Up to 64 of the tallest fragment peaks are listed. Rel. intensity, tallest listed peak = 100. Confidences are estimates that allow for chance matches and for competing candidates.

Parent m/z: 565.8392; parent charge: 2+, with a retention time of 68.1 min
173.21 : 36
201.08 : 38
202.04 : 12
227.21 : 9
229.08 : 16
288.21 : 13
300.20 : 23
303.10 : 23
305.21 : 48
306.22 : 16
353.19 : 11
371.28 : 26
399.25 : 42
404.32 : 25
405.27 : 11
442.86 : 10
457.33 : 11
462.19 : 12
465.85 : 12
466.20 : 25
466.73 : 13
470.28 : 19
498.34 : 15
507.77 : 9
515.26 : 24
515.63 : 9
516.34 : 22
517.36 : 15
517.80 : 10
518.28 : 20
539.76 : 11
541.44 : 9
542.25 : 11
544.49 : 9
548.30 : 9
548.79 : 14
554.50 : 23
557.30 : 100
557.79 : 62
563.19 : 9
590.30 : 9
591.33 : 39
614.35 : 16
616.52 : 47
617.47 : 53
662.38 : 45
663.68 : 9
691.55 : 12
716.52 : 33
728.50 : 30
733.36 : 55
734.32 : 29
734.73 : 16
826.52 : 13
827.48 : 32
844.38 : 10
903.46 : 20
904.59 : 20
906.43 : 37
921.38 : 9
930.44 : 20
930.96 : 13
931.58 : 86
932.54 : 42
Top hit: SLSQVVLVGTK - 99%
Mods: none
Chemical formula: C50H91N13O16
Calculated monoisotopic mass: 1129.6707 Da
Precursor mass error: -6.0 ppm
Matched intensity: 23%
Bonds covered: 6 of 10
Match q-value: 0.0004
Protein match: K Homology domain-containing protein (AB1Y20_015975, A0AB34K2A1)
Residues: 519-529
Measured neutral mass: 1129.664 Da
Residues the ladder does not order: S1-L2, Q4-V5, G9-K11
Assignments: y3+ +GTK (305.21), y4+ +V (404.32), y5+ +L (517.36), y6+ +V (616.52), y9+ +SQV (930.44), y9++ (465.85), b2+ +SL (201.08), b3+ +S (288.21), b5+ +QV (515.26), b6+ +V (614.35), b8+ +LV (826.52), b4-NH3+ (399.25), a2+ (173.21)

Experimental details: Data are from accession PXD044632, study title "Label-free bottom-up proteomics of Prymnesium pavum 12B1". Organism: Prymnesium parvum. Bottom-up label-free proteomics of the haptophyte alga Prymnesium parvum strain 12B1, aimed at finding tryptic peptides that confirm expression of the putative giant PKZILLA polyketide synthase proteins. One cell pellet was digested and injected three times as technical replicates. Sample conditions: strain: 12B1; material: lyophilized cell pellet; extract: tryptic peptides (urea/SDS lysate). Proteolysis was carried out with trypsin. The spectra come from Orbitrap Fusion, and fragmentation was by CID. Expect fragment mass errors of up to 0.5 m/z.